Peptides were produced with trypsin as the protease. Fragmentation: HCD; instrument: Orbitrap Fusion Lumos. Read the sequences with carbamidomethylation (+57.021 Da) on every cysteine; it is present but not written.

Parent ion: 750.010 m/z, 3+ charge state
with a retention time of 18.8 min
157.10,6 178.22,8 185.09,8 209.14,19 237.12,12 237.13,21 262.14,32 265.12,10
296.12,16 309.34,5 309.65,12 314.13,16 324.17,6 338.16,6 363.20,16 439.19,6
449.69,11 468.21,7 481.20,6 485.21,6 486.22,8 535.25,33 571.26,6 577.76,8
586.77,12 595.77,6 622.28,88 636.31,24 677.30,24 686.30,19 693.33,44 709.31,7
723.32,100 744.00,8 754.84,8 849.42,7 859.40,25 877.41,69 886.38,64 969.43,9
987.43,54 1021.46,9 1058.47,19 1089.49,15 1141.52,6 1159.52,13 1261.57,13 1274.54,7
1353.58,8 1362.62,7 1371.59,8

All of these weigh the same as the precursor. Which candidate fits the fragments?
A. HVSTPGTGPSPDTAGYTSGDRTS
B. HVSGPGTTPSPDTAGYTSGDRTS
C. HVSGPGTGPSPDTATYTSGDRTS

The answer is C.

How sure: very high, 99%
Marked peaks: internal PS-28 157.10; internal PS 185.09; a2 209.14; internal TY-28 237.12; b2 237.13; internal TY 265.12; internal PDT-18 296.12; b7-18^2+ 309.65; internal PDT 314.13; b3 324.17; b8-18^2+ 338.16; y3 363.20; y9-18^2+ 485.21; internal PDTAT 486.22; y5 535.25; y11-18^2+ 571.26; b13-18^2+ 586.77; b13^2+ 595.77; y6 622.28; b7 636.31; y13-18^2+ 677.30; y13^2+ 686.30; b8 693.33; y7 723.32; p-18^3+ 744.00; a10 849.42; b10-18 859.40; b10 877.41; y8 886.38; y9-18 969.43; y9 987.43; b21^2+ 1021.46; y10 1058.47; b12 1089.49; y11-18 1141.52; y11 1159.52; b14 1261.57; y12 1274.54; y13-18 1353.58; b15 1362.62; y13 1371.59